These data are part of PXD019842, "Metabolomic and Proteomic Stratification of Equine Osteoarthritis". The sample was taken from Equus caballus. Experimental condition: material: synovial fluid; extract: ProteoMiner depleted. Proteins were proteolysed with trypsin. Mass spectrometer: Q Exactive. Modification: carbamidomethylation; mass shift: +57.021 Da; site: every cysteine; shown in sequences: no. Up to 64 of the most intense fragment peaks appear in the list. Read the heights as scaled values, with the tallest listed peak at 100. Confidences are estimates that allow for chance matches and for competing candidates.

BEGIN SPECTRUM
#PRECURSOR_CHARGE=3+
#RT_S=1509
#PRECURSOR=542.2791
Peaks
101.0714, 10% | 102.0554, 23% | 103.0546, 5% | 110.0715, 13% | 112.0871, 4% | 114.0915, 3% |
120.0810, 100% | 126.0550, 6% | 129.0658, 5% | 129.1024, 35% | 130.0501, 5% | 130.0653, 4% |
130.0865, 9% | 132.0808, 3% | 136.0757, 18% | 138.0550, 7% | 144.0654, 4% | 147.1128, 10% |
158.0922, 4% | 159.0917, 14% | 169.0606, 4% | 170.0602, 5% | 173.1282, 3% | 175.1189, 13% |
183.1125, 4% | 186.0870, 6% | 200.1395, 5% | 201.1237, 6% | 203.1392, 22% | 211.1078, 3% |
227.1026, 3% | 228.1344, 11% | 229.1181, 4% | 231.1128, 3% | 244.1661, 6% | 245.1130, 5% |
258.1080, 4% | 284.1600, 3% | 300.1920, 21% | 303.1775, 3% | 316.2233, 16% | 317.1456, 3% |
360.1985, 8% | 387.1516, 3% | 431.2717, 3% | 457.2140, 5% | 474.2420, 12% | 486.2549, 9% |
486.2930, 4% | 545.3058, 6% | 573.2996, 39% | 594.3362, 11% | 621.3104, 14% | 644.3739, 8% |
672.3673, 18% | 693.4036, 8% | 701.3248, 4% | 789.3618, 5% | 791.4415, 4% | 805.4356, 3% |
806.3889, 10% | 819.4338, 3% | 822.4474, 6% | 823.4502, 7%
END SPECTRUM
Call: SRSIEVFGQFNGQR
Confidence: firm
Not ruled out: none
Modified residues: none | Molecular formula: C70H109N23O22 | Calculated monoisotopic mass: 1623.8118 Da | Precursor error: +2.3 ppm | Matched intensity: 46% | Backbone bonds with an ion: 8 of 13 | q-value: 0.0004 | Taxon: Equus caballus | Measured neutral mass: 1623.815 Da | Residues whose order the peaks leave open: S1-E5, G8-Q9
Peak annotations: y1+ (175.1189); y2+ (303.1775); y3+ (360.1985); y4+ (474.2420); y5+ (621.3104); y7+ (806.3889); b5+ (573.2996); b6+ (672.3673); b7+ (819.4338); y1-NH3+ (158.0922); y4-NH3+ (457.2140); y7-NH3+ (789.3618); a5+ (545.3058); a6+ (644.3739); a7+ (791.4415); Q immonium (101.0714); E immonium (102.0554); R-NH3 immonium (112.0871); F immonium (120.0810)
Likely co-fragmented peptide: KWQEEVEVYRQK/3 at m/z 541.28, with y1+ (147.1128); y3+ (431.2717); y4+ (594.3362); y5+ (693.4036); b5+ (701.3248); y6+ (822.4474)